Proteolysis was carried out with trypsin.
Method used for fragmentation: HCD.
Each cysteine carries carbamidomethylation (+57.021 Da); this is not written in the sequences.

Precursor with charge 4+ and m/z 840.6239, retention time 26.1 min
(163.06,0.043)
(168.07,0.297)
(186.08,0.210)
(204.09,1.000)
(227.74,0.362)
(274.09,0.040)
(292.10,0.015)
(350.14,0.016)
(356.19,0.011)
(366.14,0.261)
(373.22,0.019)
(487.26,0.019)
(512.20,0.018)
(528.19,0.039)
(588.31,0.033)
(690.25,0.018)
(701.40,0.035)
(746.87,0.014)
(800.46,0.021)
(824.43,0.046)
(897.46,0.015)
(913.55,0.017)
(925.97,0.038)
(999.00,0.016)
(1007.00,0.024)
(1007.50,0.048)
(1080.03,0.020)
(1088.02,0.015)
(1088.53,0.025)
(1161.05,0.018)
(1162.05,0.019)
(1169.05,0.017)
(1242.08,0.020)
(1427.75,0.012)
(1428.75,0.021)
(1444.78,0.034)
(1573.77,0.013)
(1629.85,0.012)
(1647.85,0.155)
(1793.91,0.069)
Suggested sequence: ANSTGTLVITNPTR plus an N-glycan near 1915 Da; its composition is open [0.90]
Ion assignments: 168.07 = HexNAc-2H2O oxonium, 186.08 = HexNAc-H2O oxonium, 204.09 = HexNAc oxonium, 356.19 = y3-NH3, 366.14 = HexHexNAc oxonium, 373.22 = y3, 487.26 = y4, 512.20 = HexHexNAcFuc oxonium, 528.19 = Hex2HexNAc oxonium, 588.31 = y5, 701.40 = y6, 800.46 = y7, 824.43 = Y1++, 897.46 = Y1+Fuc++, 913.55 = y8, 925.97 = Y2++, 999.00 = Y2+Fuc++, 1007.00 = Y3++, 1007.50 = Y3++ 13C, 1088.02 = Y4++, 1088.53 = Y4++ 13C, 1169.05 = Y5++, 1444.78 = Y0, 1647.85 = Y1, 1793.91 = Y1+Fuc